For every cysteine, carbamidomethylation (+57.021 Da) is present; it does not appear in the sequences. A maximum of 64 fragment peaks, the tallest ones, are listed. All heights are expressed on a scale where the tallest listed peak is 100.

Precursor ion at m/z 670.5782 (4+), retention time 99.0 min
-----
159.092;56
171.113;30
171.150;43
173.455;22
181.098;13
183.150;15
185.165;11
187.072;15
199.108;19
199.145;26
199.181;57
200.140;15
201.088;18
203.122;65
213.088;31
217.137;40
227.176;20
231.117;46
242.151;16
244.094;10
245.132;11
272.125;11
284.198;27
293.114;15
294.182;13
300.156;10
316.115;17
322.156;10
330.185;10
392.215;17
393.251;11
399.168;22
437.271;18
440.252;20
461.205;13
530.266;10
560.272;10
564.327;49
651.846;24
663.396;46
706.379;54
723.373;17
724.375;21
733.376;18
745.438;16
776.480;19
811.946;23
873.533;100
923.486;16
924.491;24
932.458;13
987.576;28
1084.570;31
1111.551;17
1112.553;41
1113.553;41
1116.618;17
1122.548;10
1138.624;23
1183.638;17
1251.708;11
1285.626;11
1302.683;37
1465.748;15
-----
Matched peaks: y4 (564.327), y5 (663.396), y6 (776.480), y7 (873.533), y7^2 (437.271), y8 (987.576), y9 (1116.618), y11 (1302.683), y11^2 (651.846), y12 (1465.748), y12^2 (733.376), y15^2 (932.458), b2 (231.117), b3 (330.185), b5 (530.266), y12-H2O^2 (724.375), a2 (203.122), internal AEA (272.125), internal VAE (300.156), internal GEE (316.115), internal PDW (399.168), immonium W (159.092)
Leading candidate: VMVAEATNPDWYGEENPLVNFRK (near certain, 99%)
Modified residues: none
Precursor mass error: +1.4 ppm
Share of listed intensity explained: 42%
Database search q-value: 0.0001
Neutral mass: 2678.284 Da
Residues the ladder does not order: V1-M2, A4-E5, A6-N8, P9-W11, G13-E14, N20-K23
Further peaks fit a co-eluting peptide: LLGMSITMVSSAK, charge 2, m/z 669.36; its peaks: b2 (227.176), b3 (284.198), y4 (392.215), y7 (723.373), y9 (923.486), y11 (1111.551)

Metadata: The sample was prepared from Fusobacterium nucleatum subsp. nucleatum ATCC 23726. The digesting enzyme was trypsin. Measured on Orbitrap Fusion (HCD).